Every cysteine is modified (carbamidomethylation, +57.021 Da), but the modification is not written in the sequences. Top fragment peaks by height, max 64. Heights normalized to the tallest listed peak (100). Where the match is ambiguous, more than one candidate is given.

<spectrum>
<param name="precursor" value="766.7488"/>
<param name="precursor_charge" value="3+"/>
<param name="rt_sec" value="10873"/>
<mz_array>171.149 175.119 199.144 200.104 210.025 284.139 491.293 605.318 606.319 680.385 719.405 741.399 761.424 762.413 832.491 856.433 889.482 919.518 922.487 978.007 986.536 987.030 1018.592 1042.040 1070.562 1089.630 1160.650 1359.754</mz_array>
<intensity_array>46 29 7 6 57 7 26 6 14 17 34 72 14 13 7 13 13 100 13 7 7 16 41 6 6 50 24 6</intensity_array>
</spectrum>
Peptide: VVQQNEQLAQAAVSIIDTSKR (confidence 99%)
Modified residues: none
Precursor error: -4.1 ppm
Bond coverage: 13 of 20
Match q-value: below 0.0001
Neutral mass: 2297.225 Da
Residues the ladder does not order: N5-L8, A9-Q10, T18-K20
Fragment ions: 175.119 -> y1, 491.293 -> y4, 606.319 -> y5, 719.405 -> y6, 832.491 -> y7, 919.518 -> y8, 1018.592 -> y9, 1089.630 -> y10, 1160.650 -> y11, 1359.754 -> y13, 680.385 -> y13++, 922.487 -> y17++, 986.536 -> y18++, 199.144 -> b2, 978.007 -> y18-NH3++, 1042.040 -> y19-NH3++, 171.149 -> a2, 200.104 -> int AQ

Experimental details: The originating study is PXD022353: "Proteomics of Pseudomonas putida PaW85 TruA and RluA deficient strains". Source species: Pseudomonas putida KT2440. Recorded for this sample: strain: PaW85 (KT2440 isogenic); material: whole cells; genotype: rluA deletion; medium: M9 glucose + casamino acids; time: mid-log phase. Proteolytic enzyme: trypsin. Instrument | LTQ Orbitrap XL.